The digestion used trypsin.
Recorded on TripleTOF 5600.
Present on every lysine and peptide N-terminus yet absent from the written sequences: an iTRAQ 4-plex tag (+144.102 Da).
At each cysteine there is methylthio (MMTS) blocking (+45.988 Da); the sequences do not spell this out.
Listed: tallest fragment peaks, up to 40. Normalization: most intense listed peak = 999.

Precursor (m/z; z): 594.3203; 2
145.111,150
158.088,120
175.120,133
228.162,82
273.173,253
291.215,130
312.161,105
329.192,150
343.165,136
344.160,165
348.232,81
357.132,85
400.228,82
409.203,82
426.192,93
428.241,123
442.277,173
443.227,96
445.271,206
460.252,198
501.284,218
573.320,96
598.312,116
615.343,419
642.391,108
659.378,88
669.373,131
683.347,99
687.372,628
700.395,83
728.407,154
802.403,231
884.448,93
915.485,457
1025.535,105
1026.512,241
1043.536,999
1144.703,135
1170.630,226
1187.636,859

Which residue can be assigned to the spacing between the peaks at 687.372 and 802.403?
Observed 115.031, residue mass 115.027, matched to aspartate (D).

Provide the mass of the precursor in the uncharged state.
(m/z − 1.00728) × 2 = 1186.626 Da.

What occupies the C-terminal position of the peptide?
R, arginine.

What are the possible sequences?
QLDNIVGER, probability 99%

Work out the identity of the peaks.
- 175.120: y1
- 273.173: b1
- 343.165: int(LDN)
- 344.160: y3-17
- 443.227: y4-17
- 460.252: y4
- 501.284: b3
- 669.373: y6-18
- 687.372: y6
- 728.407: b5
- 802.403: y7
- 915.485: y8